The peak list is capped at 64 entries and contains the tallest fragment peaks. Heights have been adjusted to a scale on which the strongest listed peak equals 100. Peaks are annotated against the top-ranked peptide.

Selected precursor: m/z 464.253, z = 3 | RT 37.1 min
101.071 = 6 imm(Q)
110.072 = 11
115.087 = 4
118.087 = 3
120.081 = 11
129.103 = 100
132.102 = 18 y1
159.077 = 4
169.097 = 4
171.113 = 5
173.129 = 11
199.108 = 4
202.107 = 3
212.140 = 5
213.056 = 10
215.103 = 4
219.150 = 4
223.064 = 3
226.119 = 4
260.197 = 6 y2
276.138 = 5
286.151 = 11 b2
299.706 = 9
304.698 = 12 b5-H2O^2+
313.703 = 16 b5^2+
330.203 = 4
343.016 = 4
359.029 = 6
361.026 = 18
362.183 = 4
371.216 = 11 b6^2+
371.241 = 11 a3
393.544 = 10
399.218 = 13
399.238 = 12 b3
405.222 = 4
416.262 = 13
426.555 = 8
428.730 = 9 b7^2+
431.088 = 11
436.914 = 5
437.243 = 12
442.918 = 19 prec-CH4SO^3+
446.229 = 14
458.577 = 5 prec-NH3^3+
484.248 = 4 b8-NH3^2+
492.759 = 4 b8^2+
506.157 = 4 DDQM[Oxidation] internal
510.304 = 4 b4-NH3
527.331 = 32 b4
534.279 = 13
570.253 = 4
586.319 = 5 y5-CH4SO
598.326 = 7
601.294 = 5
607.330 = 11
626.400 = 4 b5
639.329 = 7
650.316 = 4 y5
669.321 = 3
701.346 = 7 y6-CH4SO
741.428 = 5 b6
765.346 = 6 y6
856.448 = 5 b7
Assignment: RELKVDDQM[Oxidation]KL (confidence 99%)
Modified residues: oxidation on M9
Cleavages seen: 9 of 10
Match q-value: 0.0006
Protein: Nuclear receptor subfamily 5 group A member 2 (NR5A2, O00482)
Residues: 367-377
Taxon: Homo sapiens
Measured neutral mass: 1389.737 Da

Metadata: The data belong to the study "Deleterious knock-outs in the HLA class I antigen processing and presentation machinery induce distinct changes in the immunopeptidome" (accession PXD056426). Sample organism: Homo sapiens. Experimental condition: strain: HAP1; material: cultured cells; extract: HLA class I immunopeptides (W6/32 immunoprecipitation). A protease was not used on the sample before the peptides were measured. Tandem mass spectra were obtained on Q Exactive HF by means of HCD fragmentation.